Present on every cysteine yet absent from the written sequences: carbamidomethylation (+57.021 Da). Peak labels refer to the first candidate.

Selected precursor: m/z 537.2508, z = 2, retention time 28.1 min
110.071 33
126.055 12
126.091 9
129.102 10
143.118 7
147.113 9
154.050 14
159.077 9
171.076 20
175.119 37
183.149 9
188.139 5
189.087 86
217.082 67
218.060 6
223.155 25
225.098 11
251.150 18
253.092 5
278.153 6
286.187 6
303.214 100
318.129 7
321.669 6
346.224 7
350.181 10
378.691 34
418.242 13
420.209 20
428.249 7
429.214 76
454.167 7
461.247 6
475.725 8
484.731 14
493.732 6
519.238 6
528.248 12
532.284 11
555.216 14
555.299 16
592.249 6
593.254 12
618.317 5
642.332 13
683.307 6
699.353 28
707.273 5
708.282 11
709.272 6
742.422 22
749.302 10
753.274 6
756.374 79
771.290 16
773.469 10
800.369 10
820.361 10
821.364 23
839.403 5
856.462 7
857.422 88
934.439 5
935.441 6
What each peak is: y1 (175.12) | y2 (303.21) | y3 (418.24) | y4 (555.30) | y5 (642.33) | y5^2 (321.67) | y6 (699.35) | y6^2 (350.18) | y7 (756.37) | y7^2 (378.69) | y8 (857.42) | y8^2 (429.21) | y9^2 (493.73) | b2 (217.08) | b3 (318.13) | b8 (771.29) | y2-NH3 (286.19) | y8-H2O^2 (420.21) | y9-H2O^2 (484.73) | b8-H2O (753.27) | a2 (189.09) | precursor-H2O^2 (528.25) | TG internal (159.08) | SH internal (225.10) | HD internal (253.09) | imm. H (110.07)
First choice: SETGGSHDKR - 0.99
Molecular formula: C41H68N16O18 | Error: -2.5 ppm | Backbone bonds with an ion: 9 of 9 | Residues whose order the peaks leave open: none

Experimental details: Biological source: Homo sapiens. Experimental condition: clinical group: histologically normal; time: adult; material: retina; extract: basic reversed-phase peptide fractionation; method: basic reversed-phase fractionation, LTQ Orbitrap Elite; fraction: 23. Precursors were fragmented using HCD.